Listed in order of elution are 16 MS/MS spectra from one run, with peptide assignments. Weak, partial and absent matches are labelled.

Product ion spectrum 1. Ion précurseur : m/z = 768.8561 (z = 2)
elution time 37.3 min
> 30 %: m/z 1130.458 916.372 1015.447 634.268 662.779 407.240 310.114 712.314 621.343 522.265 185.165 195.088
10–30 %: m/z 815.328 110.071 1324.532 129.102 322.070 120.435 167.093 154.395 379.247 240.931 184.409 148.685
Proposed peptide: IVGHDVTN[-17.0265]GNEEGGR
Estimated confidence: very weak, 35%
Competing matches: IVGHDVTNGN[-17.0265]EEGGR (very weak, 35%); other (very weak, 30%)
Precursor neutral mass: 1535.698 Da
Labelled peaks for the first candidate: immonium H 110.071, internal-GH-CO 167.093, a2+ 185.165, internal-GH 195.088, internal-GHD 310.114, a4+ 379.247, b4+ 407.240, b5+ 522.265, b6+ 621.343, y12++ 634.268, y13++ 662.779, y14++ 712.314, y8+ 815.328, y9+ 916.372, y10+ 1015.447, y11+ 1130.458, y13+ 1324.532

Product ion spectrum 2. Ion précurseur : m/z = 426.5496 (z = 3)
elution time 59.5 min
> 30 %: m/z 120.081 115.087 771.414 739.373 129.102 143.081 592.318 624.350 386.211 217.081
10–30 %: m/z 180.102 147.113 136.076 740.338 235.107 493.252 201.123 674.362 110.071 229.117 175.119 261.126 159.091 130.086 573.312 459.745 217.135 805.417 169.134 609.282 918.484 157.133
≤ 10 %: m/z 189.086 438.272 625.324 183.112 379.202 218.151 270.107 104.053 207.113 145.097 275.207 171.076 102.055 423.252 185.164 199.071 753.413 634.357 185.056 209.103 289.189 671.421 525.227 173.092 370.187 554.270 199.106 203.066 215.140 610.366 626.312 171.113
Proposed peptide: AATDFPTFHAAK as its M+1 isotope
Estimated confidence: very strong, 99%
Competing matches: n/a
Matched intensity: 53% | Precursor neutral mass: 1276.627 Da (M+1 peak)
Labelled peaks: immonium H 110.071, a2+ 115.087, immonium F 120.081, y1-H2O+ 129.102, y1-NH3+ 130.086, b2+ 143.081, y3++ 145.097, y1+ 147.113, internal-PT-CO 171.113, internal-AT 173.092, internal-TD-CO 189.086, internal-TD-H2O 199.071, internal-PT 199.106, y2-NH3+ 201.123, internal-HA 209.103, internal-TD 217.081, y2+ 218.151, y3+ 289.189, y7++ 386.211, y8++ 459.745, internal-PTFHA 554.270, y5+ 573.312, y6+ 674.362, y7+ 771.414, y8+ 918.484

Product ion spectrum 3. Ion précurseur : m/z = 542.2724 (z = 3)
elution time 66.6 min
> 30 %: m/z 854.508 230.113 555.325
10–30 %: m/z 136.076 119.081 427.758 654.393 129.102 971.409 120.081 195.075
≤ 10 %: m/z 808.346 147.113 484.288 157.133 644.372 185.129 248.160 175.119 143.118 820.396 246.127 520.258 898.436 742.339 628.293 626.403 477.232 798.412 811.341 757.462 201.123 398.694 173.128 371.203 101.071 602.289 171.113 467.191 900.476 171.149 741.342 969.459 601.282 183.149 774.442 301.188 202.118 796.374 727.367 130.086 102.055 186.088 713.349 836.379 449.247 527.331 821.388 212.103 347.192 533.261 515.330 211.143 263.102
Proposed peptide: RVDLAVYN[-17.0265]AYNDTK
Estimated confidence: moderate, 65%
Competing matches: other (very weak, 35%)
Precursor neutral mass: 1623.795 Da
Labelled peaks: b2-NH3++ 120.081, y1-H2O+ 129.102, y1-NH3+ 130.086, immonium Y 136.076, y1+ 147.113, y4-H2O++ 230.113, y2+ 248.160, b3+ 371.203, y4+ 477.232, b4+ 484.288, a5+ 527.331, b5+ 555.325, b6+ 654.393, y7+ 808.346, y8+ 971.409

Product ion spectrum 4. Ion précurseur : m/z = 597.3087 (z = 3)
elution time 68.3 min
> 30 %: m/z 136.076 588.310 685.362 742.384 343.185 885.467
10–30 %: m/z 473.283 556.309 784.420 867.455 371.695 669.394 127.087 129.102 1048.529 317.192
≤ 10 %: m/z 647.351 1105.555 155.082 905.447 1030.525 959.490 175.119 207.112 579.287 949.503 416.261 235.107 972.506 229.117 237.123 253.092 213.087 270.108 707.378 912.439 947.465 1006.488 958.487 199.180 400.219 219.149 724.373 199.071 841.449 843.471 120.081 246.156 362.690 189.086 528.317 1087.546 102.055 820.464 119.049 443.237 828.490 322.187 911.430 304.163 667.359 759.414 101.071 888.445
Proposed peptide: KGDVGVIDTYGPN[+0.9840]GVAAR
Estimated confidence: very strong, 99%
Competing matches: n/a
Precursor error: +2.0 ppm | Matched intensity: 80% | Precursor neutral mass: 1788.904 Da
Labelled peaks: internal-GP-CO 127.087, immonium Y 136.076, internal-GP 155.082, y1+ 175.119, internal-PN[+0.9840] 213.087, internal-ID 229.117, y2+ 246.156, internal-GPN[+0.9840] 270.108, y3+ 317.192, y7++ 343.185, y8++ 371.695, b4+ 400.219, y4+ 416.261, b9++ 443.237, y5+ 473.283, a6+ 528.317, b6+ 556.309, y6+ 588.310, b7+ 669.394, y7+ 685.362, y8+ 742.384, b8+ 784.420, b9-H2O+ 867.455, b9+ 885.467, y9+ 905.447, y10+ 1006.488, b10-H2O+ 1030.525, b10+ 1048.529, b11-H2O+ 1087.546, b11+ 1105.555

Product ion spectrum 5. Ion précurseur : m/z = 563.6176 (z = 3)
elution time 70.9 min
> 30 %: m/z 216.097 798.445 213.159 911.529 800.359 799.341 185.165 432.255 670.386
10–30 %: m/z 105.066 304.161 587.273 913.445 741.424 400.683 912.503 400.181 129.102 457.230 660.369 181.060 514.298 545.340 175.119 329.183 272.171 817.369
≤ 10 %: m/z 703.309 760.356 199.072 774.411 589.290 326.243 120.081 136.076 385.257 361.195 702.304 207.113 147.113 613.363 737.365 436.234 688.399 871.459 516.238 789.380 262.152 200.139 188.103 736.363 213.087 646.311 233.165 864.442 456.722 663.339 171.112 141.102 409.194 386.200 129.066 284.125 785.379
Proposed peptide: GRFPMGNGPNDIGLSR as its M+1 isotope
Estimated confidence: very strong, 99%
Competing matches: n/a
Matched intensity: 24% | Precursor neutral mass: 1687.831 Da (M+1 peak)
Labelled peaks: immonium F 120.081, y1+ 175.119, y2+ 262.152, b3+ 361.195, b8-H2O++ 400.181, b8-NH3++ 400.683, b8++ 409.194, y4+ 432.255, y8++ 436.234, y5+ 545.340, b5+ 589.290, b6+ 646.311, y6+ 660.369, b7+ 760.356, y7+ 774.411, a8+ 789.380, b8-NH3+ 800.359, b8+ 817.369, y8+ 871.459

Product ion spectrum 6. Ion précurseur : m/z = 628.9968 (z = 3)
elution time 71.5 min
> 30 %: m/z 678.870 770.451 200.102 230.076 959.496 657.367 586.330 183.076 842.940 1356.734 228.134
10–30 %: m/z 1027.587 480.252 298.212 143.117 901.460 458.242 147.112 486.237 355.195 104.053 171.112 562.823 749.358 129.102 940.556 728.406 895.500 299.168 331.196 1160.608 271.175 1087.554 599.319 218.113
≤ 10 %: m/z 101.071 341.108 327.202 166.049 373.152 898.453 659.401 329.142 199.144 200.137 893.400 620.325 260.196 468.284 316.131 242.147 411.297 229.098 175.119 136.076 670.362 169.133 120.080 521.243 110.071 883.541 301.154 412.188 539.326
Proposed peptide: AQNN[+0.9840]VPVDEEKAQSLLK as its M+1 isotope
Estimated confidence: weak, 45%
Competing matches: AQN[+0.9840]NVPVDEEKAQSLLK as its M+1 isotope (weak, 40%); other (very weak, 15%)
Precursor neutral mass: 1883.969 Da (M+1 peak)
Labelled peaks for the first candidate: immonium Q 101.071, y1-H2O+ 129.102, y1+ 147.112, b2-NH3+ 183.076, b2+ 200.102, y2+ 260.196, internal-NN[+0.9840]V 329.142, y6+ 659.401, y12-NH3++ 670.362, y12++ 678.870, y13++ 728.406, y15++ 842.940, y16-NH3++ 898.453, y10+ 1160.608, y12+ 1356.734

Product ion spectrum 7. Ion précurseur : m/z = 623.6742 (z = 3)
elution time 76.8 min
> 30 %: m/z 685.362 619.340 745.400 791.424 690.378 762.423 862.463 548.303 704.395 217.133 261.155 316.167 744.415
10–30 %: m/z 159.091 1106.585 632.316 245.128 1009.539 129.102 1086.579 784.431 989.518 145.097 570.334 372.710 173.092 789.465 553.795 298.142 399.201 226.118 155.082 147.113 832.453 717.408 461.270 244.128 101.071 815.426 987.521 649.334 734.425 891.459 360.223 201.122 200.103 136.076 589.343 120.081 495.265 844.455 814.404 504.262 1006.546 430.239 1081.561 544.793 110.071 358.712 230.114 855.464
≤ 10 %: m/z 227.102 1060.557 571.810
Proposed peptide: QAAIHAGLPFATAASTVNK as its M+1 isotope
Estimated confidence: very strong, 99%
Competing matches: n/a
Matched intensity: 72% | Precursor neutral mass: 1868.001 Da (M+1 peak)
Labelled peaks: a1+ 101.071, immonium H 110.071, immonium F 120.081, y1-H2O+ 129.102, internal-AT-CO 145.097, y1+ 147.113, internal-AT-H2O 155.082, internal-AT 173.092, b2+ 200.103, internal-TV 201.122, internal-PF-CO 217.133, internal-AAS 230.114, y2-NH3+ 244.128, internal-PF 245.128, y2+ 261.155, b7-H2O++ 316.167, y3+ 360.223, b8-H2O++ 372.710, b9++ 430.239, y4+ 461.270, b10-NH3++ 495.265, b5-NH3+ 504.262, y11-H2O++ 544.793, y5+ 548.303, y11++ 553.795, y6+ 619.340, b7-NH3+ 632.316, b7+ 649.334, y7+ 690.378, a8+ 734.425, b8-H2O+ 744.415, b8-NH3+ 745.400, b8+ 762.423, y8+ 791.424, y9-H2O+ 844.455, y9+ 862.463, b10-NH3+ 989.518, b10+ 1006.546, y10+ 1009.539, b11-NH3+ 1060.557, y11+ 1106.585

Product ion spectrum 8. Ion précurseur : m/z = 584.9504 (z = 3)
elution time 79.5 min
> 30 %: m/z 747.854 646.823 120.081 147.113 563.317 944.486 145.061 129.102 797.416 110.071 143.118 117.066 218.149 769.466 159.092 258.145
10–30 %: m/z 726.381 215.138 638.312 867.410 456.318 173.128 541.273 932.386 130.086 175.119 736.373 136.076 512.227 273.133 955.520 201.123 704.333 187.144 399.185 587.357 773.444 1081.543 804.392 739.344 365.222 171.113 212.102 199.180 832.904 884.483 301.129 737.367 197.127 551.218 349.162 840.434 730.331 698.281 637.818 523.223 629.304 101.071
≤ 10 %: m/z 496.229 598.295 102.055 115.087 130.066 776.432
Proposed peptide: SGISDPNHFAYPTFAK as its M+1 isotope
Estimated confidence: very strong, 99%
Competing matches: n/a
Matched intensity: 64% | Precursor neutral mass: 1751.829 Da (M+1 peak)
Labelled peaks: immonium H 110.071, a2+ 117.066, immonium F 120.081, y1-H2O+ 129.102, y1-NH3+ 130.086, immonium Y 136.076, internal-GI-CO 143.118, b2+ 145.061, y1+ 147.113, internal-GI 171.113, y2-NH3+ 201.123, internal-PN 212.102, y2+ 218.149, b3+ 258.145, internal-PNH 349.162, internal-PNHF 496.229, y9++ 541.273, y5+ 563.317, y10++ 598.295, y11-H2O++ 637.818, y11-NH3++ 638.312, y11++ 646.823, y12++ 704.333, y6+ 726.381, internal-PNHFAY 730.331, y13-NH3++ 739.344, y13++ 747.854, y7+ 797.416, y14++ 804.392, y15++ 832.904, y8+ 944.486, y9+ 1081.543

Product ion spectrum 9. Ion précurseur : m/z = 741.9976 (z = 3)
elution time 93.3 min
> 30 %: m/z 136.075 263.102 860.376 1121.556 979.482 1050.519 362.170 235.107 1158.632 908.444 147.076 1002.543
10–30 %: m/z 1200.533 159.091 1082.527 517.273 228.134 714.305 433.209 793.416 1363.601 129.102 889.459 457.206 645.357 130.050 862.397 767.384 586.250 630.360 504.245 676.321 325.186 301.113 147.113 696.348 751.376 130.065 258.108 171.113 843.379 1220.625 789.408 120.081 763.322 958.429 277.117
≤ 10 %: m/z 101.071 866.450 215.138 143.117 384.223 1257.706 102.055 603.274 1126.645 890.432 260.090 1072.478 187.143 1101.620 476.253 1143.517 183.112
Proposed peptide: KIDEDIEDNAGYPPFDEQQ as its M+1 isotope
Estimated confidence: strong, 90%
Competing matches: n/a
Matched intensity: 31% | Precursor neutral mass: 2222.971 Da (M+1 peak)
Labelled peaks: immonium Q 101.071, immonium E 102.055, immonium F 120.081, y1-NH3+ 130.050, immonium Y 136.075, y1+ 147.076, y2-NH3+ 258.108, internal-DNA 301.113, internal-PPFD 457.206, internal-PPFDE 586.250, b6-H2O+ 696.348, internal-PPFDEQ 714.305, y6+ 763.322, y7+ 860.376, b8+ 958.429, b9+ 1072.478, b10+ 1143.517, b11+ 1200.533, b12+ 1363.601

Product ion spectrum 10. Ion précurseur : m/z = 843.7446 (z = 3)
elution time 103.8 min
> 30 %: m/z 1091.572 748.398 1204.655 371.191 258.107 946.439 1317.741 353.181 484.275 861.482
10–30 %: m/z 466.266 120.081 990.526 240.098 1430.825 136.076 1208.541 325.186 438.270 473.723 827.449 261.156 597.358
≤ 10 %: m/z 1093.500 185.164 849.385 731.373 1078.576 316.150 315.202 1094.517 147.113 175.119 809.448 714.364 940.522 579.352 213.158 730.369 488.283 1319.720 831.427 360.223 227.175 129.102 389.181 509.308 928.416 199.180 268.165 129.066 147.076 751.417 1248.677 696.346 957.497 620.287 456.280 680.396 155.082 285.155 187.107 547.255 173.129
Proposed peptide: IVSQTSNLGGYSIDFPTQENAMR as its M+1 isotope
Estimated confidence: moderate, 65%
Competing matches: IVSQTSNLGGYTVDFPTQENAMR as its M+1 isotope (very weak, 20%)
Precursor neutral mass: 2528.212 Da (M+1 peak)
Labelled peaks for the first candidate: immonium F 120.081, immonium Y 136.076, y1+ 175.119, a2+ 185.164, b2+ 213.158, y8++ 473.723, y9++ 547.255, y5+ 620.287, b7+ 730.369, b7+ 13C 731.373, y7+ 849.385, y8-H2O+ 928.416, y8+ 946.439, b10+ 957.497, y9+ 1093.500, y10+ 1208.541

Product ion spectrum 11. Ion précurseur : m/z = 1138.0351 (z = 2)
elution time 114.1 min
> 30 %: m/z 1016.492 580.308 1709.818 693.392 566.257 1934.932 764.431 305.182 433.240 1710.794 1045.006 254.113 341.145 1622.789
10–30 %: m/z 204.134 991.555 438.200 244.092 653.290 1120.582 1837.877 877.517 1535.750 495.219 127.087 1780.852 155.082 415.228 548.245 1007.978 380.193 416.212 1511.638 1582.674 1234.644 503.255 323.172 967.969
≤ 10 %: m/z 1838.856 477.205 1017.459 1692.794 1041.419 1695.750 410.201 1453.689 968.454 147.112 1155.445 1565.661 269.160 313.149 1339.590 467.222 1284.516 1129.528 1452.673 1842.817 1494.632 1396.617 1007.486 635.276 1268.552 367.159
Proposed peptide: DAGPPGASSN[-17.0265]GFNENLALFQTGK
Estimated confidence: moderate, 70%
Competing matches: other (very weak, 30%)
Precursor neutral mass: 2274.056 Da
Labelled peaks: internal-GP-CO 127.087, y1+ 147.112, internal-GP 155.082, y2+ 204.134, b3+ 244.092, y3+ 305.182, a4+ 313.149, internal-AGPP 323.172, b4+ 341.145, a5+ 410.201, y4-H2O+ 415.228, y4-NH3+ 416.212, y4+ 433.240, b5+ 438.200, a6+ 467.222, b6-H2O+ 477.205, b6+ 495.219, b7-H2O+ 548.245, b7+ 566.257, y5+ 580.308, b8-H2O+ 635.276, b8+ 653.290, y6+ 693.392, y7+ 764.431, y8+ 877.517, y19++ 967.969, y9+ 991.555, y20-H2O++ 1007.486, y20-NH3++ 1007.978, y20++ 1016.492, b12+ 1041.419, y21++ 1045.006, prec-NH3++ 1129.528, y11+ 1234.644, b14+ 1284.516, b16-NH3+ 1494.632, b16+ 1511.638, y14+ 1535.750, b17-NH3+ 1565.661, b17+ 1582.674, y15+ 1622.789, y16-NH3+ 1692.794, b18+ 1695.750, y16+ 1709.818, y17+ 1780.852, y18+ 1837.877, b19+ 1842.817, y19+ 1934.932

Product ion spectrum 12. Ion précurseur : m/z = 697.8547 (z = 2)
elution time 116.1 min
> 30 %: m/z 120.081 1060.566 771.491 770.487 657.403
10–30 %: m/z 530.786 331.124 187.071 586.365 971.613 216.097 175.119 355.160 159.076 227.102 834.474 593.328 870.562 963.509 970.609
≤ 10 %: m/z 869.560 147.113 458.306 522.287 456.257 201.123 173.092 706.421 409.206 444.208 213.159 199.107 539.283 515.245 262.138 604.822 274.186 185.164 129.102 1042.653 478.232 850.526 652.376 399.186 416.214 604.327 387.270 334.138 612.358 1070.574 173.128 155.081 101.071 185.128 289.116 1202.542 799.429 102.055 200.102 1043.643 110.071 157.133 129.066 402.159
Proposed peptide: DAFPEQIALFDK as its M+1 isotope
Estimated confidence: very strong, 99%
Competing matches: n/a
Matched intensity: 49% | Precursor neutral mass: 1393.695 Da (M+1 peak)
Labelled peaks: immonium Q 101.071, immonium E 102.055, immonium F 120.081, y1-H2O+ 129.102, y1+ 147.113, internal-IA-CO 157.133, a2+ 159.076, internal-IA 185.128, b2+ 187.071, internal-PE-CO 199.107, internal-PE 227.102, y2+ 262.138, b3+ 334.138, internal-PEQ 355.160, y3+ 409.206, y4+ 522.287, y9++ 530.786, internal-PEQIA 539.283, y5+ 593.328, y10++ 604.327, y6+ 706.421, y7+ 834.474, y8+ 963.509, y9+ 1060.566

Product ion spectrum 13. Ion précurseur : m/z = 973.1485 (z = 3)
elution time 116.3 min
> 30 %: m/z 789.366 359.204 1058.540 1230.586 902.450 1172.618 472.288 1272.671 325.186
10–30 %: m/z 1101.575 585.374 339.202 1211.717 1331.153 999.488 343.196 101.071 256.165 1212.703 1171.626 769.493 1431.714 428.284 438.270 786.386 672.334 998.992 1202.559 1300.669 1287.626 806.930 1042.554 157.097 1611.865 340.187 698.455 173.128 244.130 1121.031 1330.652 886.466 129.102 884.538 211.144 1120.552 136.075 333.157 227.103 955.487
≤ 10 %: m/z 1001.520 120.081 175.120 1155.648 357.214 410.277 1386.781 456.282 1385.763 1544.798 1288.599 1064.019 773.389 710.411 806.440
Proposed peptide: VGVSIGYNEPMSHLMQAGC[+57.0215]DAIIIPSR as its M+2 isotope
Estimated confidence: strong, 95%
Competing matches: n/a
Matched intensity: 52% | Precursor neutral mass: 2916.424 Da (M+2 peak)
Labelled peaks: immonium Q 101.071, a2+ 129.102, immonium Y 136.075, b2+ 157.097, y1+ 175.120, internal-IP 211.144, internal-EP 227.103, internal-GVS 244.130, b3+ 256.165, b4-H2O+ 325.186, b4+ 343.196, internal-GVSI 357.214, y3+ 359.204, a5+ 428.284, b5-H2O+ 438.270, b5+ 456.282, y4+ 472.288, y5+ 585.374, y6+ 698.455, y7+ 769.493, b8-NH3+ 773.389, y18++ 998.992, b10-NH3+ 999.488, y10+ 1101.575, y20++ 1120.552, y11+ 1172.618, y22++ 1230.586, y12+ 1300.669, y24++ 1330.652, y24++ 13C 1331.153, y13+ 1431.714, y14+ 1544.798

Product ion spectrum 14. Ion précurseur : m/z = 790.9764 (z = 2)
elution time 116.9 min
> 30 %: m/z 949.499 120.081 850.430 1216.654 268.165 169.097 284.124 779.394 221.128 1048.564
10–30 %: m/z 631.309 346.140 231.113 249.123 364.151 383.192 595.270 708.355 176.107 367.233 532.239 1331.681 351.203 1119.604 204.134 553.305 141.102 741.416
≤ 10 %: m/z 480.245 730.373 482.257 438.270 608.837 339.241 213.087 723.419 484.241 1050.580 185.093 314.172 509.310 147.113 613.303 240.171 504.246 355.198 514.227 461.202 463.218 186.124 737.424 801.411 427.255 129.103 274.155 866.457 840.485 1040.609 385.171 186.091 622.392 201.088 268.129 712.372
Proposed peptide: AELILSIVPPSEAIK as its M+1 isotope
Estimated confidence: weak, 40%
Competing matches: other (weak, 60%)
Precursor neutral mass: 1579.938 Da (M+1 peak)
Labelled peaks: y1-H2O+ 129.103, y1+ 147.113, b2+ 201.088, b3+ 314.172, b4+ 427.255, y7+ 741.416, y8+ 840.485, y10+ 1040.609

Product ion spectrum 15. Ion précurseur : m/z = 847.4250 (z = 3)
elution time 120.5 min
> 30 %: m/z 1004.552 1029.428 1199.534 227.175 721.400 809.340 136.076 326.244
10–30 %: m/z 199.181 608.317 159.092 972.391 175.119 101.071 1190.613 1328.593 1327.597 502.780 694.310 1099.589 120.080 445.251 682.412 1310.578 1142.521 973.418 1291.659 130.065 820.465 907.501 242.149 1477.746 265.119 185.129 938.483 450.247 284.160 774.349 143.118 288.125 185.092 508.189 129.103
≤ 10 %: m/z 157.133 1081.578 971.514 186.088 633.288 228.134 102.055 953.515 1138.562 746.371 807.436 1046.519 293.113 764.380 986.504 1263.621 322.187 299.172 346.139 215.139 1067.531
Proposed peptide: ILVLDGAMGTQIQGLGYDEDQFR as its M+1 isotope
Estimated confidence: very strong, 99%
Competing matches: n/a
Matched intensity: 54% | Precursor neutral mass: 2539.253 Da (M+1 peak)
Labelled peaks: immonium Q 101.071, immonium E 102.055, immonium F 120.080, immonium Y 136.076, y1+ 175.119, internal-QG 186.088, a2+ 199.181, b2+ 227.175, internal-GLG 228.134, internal-QI 242.149, internal-IQG 299.172, y2+ 322.187, b3+ 326.244, y3+ 450.247, b7+ 682.412, y5+ 694.310, y6+ 809.340, b10-H2O+ 953.515, b10+ 971.514, y7+ 972.391, y8+ 1029.428, b11-H2O+ 1081.578, b11+ 1099.589, y9+ 1142.521, y10+ 1199.534, y11-NH3+ 1310.578, y11+ 1327.597, y11+ 13C 1328.593

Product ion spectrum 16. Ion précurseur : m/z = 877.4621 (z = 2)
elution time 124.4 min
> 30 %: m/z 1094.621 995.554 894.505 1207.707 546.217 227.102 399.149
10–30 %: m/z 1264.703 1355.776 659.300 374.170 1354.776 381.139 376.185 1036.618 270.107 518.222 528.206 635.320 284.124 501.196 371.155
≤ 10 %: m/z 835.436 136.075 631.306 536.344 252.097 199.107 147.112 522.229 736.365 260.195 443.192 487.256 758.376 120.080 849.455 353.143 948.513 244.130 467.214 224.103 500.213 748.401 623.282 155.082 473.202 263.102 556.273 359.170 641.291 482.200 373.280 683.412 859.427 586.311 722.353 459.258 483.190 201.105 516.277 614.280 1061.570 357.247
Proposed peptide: DGPEFIVTPNFYIIK as its M+1 isotope
Estimated confidence: very strong, 99%
Competing matches: n/a
Matched intensity: 76% | Precursor neutral mass: 1752.910 Da (M+1 peak)
Labelled peaks: immonium F 120.080, immonium Y 136.075, y1+ 147.112, internal-GP 155.082, internal-TP 199.107, internal-PE 227.102, b3-H2O+ 252.097, y2+ 260.195, b3+ 270.107, internal-GPE 284.124, internal-PNF 359.170, a4+ 371.155, y3+ 373.280, internal-PEF 374.170, b4-H2O+ 381.139, b4+ 399.149, internal-PEFI 487.256, a5+ 518.222, b5-H2O+ 528.206, y4+ 536.344, b5+ 546.217, a6+ 631.306, internal-PNFYI 635.320, b6-H2O+ 641.291, b6+ 659.300, y5+ 683.412, internal-PNFYII 748.401, b7+ 758.376, y7+ 894.505, y8+ 995.554, y9+ 1094.621, y10+ 1207.707, y11+ 1354.776, y11+ 13C 1355.776

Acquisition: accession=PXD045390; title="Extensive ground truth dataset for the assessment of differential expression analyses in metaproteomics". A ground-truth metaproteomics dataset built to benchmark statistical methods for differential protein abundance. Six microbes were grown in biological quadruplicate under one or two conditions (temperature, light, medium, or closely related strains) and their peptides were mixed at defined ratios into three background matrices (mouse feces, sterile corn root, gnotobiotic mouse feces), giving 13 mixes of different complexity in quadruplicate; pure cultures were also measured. The sample was digested using trypsin. Acquisition details: instrument Orbitrap Exploris 480, fragmentation HCD.